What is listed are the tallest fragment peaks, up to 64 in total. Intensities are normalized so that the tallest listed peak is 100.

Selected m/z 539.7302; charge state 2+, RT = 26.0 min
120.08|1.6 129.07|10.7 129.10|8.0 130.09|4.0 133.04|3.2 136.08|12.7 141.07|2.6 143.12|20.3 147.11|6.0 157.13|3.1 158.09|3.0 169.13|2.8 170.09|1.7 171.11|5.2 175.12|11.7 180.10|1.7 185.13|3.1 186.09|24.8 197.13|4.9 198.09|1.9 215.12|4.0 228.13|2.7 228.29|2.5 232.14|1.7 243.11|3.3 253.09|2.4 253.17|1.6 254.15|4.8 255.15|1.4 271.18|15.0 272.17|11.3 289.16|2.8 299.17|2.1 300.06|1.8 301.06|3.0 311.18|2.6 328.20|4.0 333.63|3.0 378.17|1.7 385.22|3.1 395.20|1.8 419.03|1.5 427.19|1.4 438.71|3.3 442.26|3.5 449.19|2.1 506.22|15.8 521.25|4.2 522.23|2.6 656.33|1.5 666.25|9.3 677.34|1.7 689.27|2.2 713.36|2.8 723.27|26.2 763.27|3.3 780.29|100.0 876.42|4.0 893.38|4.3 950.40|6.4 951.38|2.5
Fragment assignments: 175.12 y1 +R, 232.14 y2 +G, 289.16 y3 +G, 449.19 y4 +C(+57.02), 506.22 y5 +G, 666.25 y6 +C(+57.02), 333.63 y6++, 723.27 y7 +G, 780.29 y8 +G, 893.38 y9 +L, 950.40 y10 +G, 129.07 b2 +GA, 186.09 b3 +G, 299.17 b4 +L, 215.12 y2-NH3, 763.27 y8-NH3, 395.20 b6-H2O, 158.09 a3, 271.18 a4, 143.12 int GL-CO, 171.11 int GL, 228.13 int GLG, 133.04 imm(C(cam))
Assignment: GAGLGGC(+57.02)GC(+57.02)GGR - 0.99
Formula: C39H67N17O15S2 | Matched intensity: 68% | Cleavages seen: 10 of 11 | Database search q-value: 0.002 | Measured neutral mass: 1077.446 Da

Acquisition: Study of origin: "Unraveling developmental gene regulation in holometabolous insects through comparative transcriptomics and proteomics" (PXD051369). Organism of origin: Bombyx mori. Conditions of this sample: material: whole animal; time: egg, freshly laid (white); stage: egg. Protease used: trypsin. The measurements used Orbitrap Exploris 480 as the mass spectrometer and HCD for fragmentation.